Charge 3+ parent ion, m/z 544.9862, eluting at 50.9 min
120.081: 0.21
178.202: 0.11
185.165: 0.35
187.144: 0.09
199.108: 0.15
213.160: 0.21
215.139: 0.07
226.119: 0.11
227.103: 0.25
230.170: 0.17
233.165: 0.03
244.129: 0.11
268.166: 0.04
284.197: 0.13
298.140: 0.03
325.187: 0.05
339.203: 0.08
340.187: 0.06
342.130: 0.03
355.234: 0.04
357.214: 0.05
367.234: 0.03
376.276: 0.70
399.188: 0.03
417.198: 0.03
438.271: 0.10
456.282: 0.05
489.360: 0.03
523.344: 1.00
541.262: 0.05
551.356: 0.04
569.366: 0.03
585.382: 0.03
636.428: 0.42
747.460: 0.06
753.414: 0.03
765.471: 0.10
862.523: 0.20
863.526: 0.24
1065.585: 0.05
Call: IVAATLSDPELFK(tmt) (confident)
Chemical formula: C73[13C]4H126N15[15N]O22 | Theoretical neutral mass: 1631.9337 Da | Error: +1.9 ppm | Intensity explained: 86% | Bonds covered: 10 of 12 | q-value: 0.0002 | Protein match: Aspartate aminotransferase, cytoplasmic (Got1, P05201) | Species: Mus musculus | Neutral mass: 1631.937 Da | Order taken from the database: I1-V2, S7-D8
Ions assigned: imm. F at 120.081, a2 at 185.165, internal TL-CO at 187.144, internal PE-CO at 199.108, b2 at 213.160, internal TL at 215.139, internal AAT-H2O at 226.119, internal PE at 227.103, whole tag at 230.170, internal AAT at 244.129, b3 at 284.197, internal PEL at 340.187, internal DPE at 342.130, b4 at 355.234, internal AATL at 357.214, y1 at 376.276, internal TLSD at 417.198, b5-H2O at 438.271, b5 at 456.282, y2 at 523.344, b6-H2O at 551.356, b6 at 569.366, y3 at 636.428, y4-H2O at 747.460, b8-H2O at 753.414, y4 at 765.471, y5 at 862.523

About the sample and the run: The sample was obtained from Mus musculus. Conditions of this sample: run type: fraction series; material: liver; genotype: Hlcs floxed; time: 24 h fasted; tmt mix: eGFP-injected control and iCre-injected Hlcs liver knockout; fraction: 2. Peptides were produced with trypsin as the protease. Mass spectrometer: Orbitrap Fusion Lumos. Fragmentation method: HCD.